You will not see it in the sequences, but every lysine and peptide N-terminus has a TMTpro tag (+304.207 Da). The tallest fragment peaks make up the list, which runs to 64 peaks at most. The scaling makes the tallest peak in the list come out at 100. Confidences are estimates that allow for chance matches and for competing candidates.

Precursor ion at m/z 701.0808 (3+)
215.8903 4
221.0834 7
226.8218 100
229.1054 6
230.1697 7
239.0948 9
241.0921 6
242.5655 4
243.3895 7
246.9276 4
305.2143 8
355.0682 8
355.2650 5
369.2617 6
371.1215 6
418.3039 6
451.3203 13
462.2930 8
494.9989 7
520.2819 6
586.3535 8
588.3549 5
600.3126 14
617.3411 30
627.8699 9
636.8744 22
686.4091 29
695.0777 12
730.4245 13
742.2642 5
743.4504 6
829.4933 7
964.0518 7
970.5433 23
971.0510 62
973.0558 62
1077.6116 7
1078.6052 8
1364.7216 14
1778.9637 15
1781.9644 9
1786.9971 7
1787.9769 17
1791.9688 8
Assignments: y4+ (520.2819) | y5+ (617.3411) | y6+ (730.4245) | y7+ (829.4933) | y9+ (1077.6116) | y12+ (1364.7216) | b1++ (369.2617) | b3++ (462.2930) | b5++ (586.3535) | b6++ (636.8744) | b7++ (686.4091) | y5-NH3+ (600.3126) | b6-H2O++ (627.8699) | precursor-H2O+++ (695.0777) | intact tag (305.2143)
ID: KGETFTVLPPTFR - high, 99%
PTMs: only the fixed ones | Calculated monoisotopic mass: 2100.2229 Da | Error: -1.1 ppm | Bond coverage: 8 of 12 | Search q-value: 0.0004 | Species: Bdellovibrio bacteriovorus | Neutral mass: 2100.221 Da

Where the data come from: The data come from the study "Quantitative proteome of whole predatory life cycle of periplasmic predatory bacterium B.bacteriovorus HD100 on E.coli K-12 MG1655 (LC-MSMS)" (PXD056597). Biological source: Bdellovibrio bacteriovorus HD100. Recorded for this sample: strain: HD100 and K-12 MG1655; material: cell pellet; genotype: wild type; medium: Ca/HEPES buffer. The protease used was trypsin. The measurements were made on Orbitrap Fusion Lumos.